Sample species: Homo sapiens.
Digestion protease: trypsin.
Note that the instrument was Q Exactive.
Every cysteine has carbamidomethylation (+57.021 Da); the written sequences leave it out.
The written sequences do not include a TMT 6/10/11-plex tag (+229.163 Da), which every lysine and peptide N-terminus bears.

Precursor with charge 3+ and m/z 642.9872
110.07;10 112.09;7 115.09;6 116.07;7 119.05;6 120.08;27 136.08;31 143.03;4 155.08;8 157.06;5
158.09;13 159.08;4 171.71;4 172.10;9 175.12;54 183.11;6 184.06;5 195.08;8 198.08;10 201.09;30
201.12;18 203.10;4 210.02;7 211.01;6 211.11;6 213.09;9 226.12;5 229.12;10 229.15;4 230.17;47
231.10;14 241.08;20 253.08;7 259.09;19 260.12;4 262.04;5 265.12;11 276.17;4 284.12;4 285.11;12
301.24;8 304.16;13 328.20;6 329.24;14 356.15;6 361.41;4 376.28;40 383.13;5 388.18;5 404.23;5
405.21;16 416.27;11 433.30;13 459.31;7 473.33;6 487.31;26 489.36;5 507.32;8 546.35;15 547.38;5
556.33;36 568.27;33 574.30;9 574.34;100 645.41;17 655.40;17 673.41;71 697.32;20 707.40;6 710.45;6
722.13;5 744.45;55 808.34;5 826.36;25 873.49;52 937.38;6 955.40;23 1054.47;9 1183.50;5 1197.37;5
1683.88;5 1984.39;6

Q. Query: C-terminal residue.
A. R, that is, arginine.

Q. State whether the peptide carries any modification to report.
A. Yes. Modification list: deamidation on Q9 and deamidation on Q11.

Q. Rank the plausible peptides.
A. VSASVAEVQ(deam)EQ(deam)YTER [firm, 99%]

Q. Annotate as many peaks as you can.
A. 175.12 (y(1)+), 304.16 (y(2)+), 405.21 (y(3)+), 568.27 (y(4)+), 697.32 (y(5)+), 826.36 (y(6)+), 955.40 (y(7)+), 1054.47 (y(8)+), 1183.50 (y(9)+), 329.24 (b(1)+), 416.27 (b(2)+), 487.31 (b(3)+), 574.34 (b(4)+), 673.41 (b(5)+), 744.45 (b(6)+), 873.49 (b(7)+), 158.09 (y(1)-NH3+), 388.18 (y(3)-NH3+), 808.34 (y(6)-H2O+), 937.38 (y(7)-H2O+), 556.33 (b(4)-H2O+), 655.40 (b(5)-H2O+), 301.24 (a(1)+), 459.31 (a(3)+), 546.35 (a(4)+), 645.41 (a(5)+), 159.08 (internal SA), 201.09 (internal AE), 201.12 (internal EV-CO), 203.10 (internal TE-CO), 211.11 (internal EV-H2O), 213.09 (internal TE-H2O), 229.12 (internal EV), 231.10 (internal TE), 241.08 (internal Q(deam)E-H2O), 259.09 (internal Q(deam)E), 265.12 (internal YT), 112.09 (imm. R-NH3), 136.08 (imm. Y), 230.17 (intact tag)

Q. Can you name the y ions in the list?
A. y1, y2, y3, y4, y5, y6, y7, y8 and y9.

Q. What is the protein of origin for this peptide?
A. Inverted formin-2 (INF2, Q27J81), residues 854 to 868.

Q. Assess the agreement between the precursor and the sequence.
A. The computed m/z is 642.9880; the error is therefore -1.2 ppm.

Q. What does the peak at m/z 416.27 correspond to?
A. m/z 416.27 is identified as b(2)+, representing the first 2 residues (VS), charge 1+.